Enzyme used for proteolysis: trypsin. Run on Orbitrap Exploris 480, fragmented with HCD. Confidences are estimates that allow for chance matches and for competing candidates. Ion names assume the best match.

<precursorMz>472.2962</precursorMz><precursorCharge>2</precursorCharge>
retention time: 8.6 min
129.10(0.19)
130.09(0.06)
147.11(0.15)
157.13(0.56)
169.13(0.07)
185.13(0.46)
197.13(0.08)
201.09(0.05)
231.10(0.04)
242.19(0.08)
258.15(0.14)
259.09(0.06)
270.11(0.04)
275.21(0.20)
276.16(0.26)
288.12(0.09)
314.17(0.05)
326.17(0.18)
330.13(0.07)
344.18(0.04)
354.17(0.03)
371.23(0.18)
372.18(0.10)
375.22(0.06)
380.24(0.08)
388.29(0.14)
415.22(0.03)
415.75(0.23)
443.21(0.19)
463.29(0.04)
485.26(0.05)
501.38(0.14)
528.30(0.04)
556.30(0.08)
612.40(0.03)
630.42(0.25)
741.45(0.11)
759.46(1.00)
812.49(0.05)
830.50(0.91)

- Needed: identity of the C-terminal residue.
  Lysine, written K.

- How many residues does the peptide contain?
  8 residues in total.

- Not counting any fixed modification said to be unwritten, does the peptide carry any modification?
  Negative.

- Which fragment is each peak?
  y1	147.11
y2	275.21
y3	388.29
y4	501.38
y5	630.42
y6	759.46
y6++	380.24
y7	830.50
y7++	415.75
b2	185.13
b3	314.17
b4	443.21
b5	556.30
y1-H2O	129.10
y1-NH3	130.09
y5-H2O	612.40
y6-H2O	741.45
y6-H2O++	371.23
y7-H2O	812.49
a2	157.13
a5	528.30
parent-H2O++	463.29
internal AE	201.09
internal EE-CO	231.10
internal IK	242.19
internal EE	259.09
internal AEE	330.13
internal EEI-H2O	354.17
internal EEI	372.18
internal EEII	485.26

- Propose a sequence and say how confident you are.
  1) LAEEIIKK	0.99

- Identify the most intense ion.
  Peak m/z 759.46 -> y6: the last 6 residues (EEIIKK), charge 1+.

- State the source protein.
  Elongation factor G (SAMN02745218_02446, A0A1M5C756, Desulfofundulus australicus), residues 656 to 663 (other genes whose proteins hold it: 2).